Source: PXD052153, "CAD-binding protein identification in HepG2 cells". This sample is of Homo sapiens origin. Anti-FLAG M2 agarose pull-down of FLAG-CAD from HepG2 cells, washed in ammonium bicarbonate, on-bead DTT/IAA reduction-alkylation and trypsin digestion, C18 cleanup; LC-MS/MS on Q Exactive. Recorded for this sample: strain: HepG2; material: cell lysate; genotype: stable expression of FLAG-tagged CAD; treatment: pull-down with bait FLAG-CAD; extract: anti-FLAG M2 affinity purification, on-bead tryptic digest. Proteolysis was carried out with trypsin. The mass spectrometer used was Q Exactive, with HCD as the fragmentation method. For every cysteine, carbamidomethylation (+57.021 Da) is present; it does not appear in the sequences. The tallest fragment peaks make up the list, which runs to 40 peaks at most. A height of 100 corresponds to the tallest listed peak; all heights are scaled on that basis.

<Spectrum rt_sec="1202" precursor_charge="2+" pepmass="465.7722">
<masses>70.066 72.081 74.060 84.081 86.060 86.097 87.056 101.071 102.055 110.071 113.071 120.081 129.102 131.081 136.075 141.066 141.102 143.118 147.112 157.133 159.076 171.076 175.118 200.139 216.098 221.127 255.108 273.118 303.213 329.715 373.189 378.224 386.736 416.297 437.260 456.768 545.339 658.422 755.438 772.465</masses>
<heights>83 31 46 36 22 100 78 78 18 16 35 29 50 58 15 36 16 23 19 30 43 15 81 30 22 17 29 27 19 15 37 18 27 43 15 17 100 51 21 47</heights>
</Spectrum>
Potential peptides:
  TGNLEKLR | high
Mods: none
Formula: C39H71N13O13
Precursor error: +0.4 ppm
Share of listed intensity explained: 60%
Backbone bonds with an ion: 5 of 7
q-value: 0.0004
Species: Homo sapiens
Peptide ends: one end was not made by the enzyme
Peaks accounted for: 74.060 a1+, 84.081 K-NH3 immonium, 86.097 L/I immonium, 87.056 N immonium, 102.055 E immonium, 131.081 a2+, 141.066 b2-H2O+, 159.076 b2+, 175.118 y1+, 255.108 b3-H2O+, 273.118 b3+, 329.715 y5++, 378.224 y6-NH3++, 386.736 y6++, 416.297 y3+, 456.768 p-H2O++, 545.339 y4+, 658.422 y5+, 755.438 y6-NH3+, 772.465 y6+